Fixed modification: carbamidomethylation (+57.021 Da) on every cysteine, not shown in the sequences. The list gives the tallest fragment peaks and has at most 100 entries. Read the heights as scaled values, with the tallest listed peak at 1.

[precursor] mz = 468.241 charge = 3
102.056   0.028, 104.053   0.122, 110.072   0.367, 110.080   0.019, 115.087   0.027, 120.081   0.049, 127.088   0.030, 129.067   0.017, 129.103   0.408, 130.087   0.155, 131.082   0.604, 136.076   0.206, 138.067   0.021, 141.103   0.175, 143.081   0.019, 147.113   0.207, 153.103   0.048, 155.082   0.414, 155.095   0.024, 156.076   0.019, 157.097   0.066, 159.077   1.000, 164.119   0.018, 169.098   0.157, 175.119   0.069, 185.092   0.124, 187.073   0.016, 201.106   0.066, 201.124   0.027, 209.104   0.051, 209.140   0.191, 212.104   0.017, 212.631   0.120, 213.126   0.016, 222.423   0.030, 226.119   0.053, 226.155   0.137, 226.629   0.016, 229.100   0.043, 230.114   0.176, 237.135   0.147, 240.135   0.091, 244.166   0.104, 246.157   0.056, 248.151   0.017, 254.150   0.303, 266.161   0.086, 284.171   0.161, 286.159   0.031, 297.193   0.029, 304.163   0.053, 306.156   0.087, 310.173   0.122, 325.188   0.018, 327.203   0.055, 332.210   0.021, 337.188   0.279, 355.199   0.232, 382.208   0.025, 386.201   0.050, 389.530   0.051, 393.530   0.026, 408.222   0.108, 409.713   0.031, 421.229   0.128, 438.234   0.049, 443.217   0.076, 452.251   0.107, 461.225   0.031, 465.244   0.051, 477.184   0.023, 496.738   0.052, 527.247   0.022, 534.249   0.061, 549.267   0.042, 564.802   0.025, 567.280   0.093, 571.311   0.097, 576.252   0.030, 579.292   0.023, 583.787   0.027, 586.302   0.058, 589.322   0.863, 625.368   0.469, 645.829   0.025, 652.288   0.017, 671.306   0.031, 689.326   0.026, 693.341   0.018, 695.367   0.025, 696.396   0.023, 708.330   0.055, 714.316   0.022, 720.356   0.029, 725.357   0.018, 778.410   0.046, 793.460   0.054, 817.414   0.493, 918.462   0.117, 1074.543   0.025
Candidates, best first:
1. HVLDNEKEGAYK (confidence 0.90)
Formula: C61H95N17O21
Calculated monoisotopic mass: 1401.6888 Da
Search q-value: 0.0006
Source protein: Linoleate diol synthase (SMACR_09193, A0A8S9A3N1)
Residues: 721-732
Organism: Sordaria macrospora
Peak identities: 102.056 (immonium E), 110.072 (immonium H), 129.103 (y1-H2O), 130.087 (y1-NH3), 136.076 (immonium Y), 147.113 (y1), 209.140 (a2), 237.135 (b2), 310.173 (y2), 332.210 (b3-H2O), 389.530 (y10^3+), 409.713 (b7-H2O^2+), 438.234 (y4), 461.225 (y8-NH3^2+), 465.244 (b4), 527.247 (y9^2+), 549.267 (y5-H2O), 567.280 (y5), 579.292 (b5), 583.787 (y10^2+), 695.367 (y6), 708.330 (b6)

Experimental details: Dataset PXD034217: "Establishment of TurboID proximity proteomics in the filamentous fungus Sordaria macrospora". Organism(s): Sordaria macrospora. Protein cleavage by trypsin. Source instrument: Q Exactive HF. Fragment peaks have been charge-reduced to 1+ wherever their charge could be determined.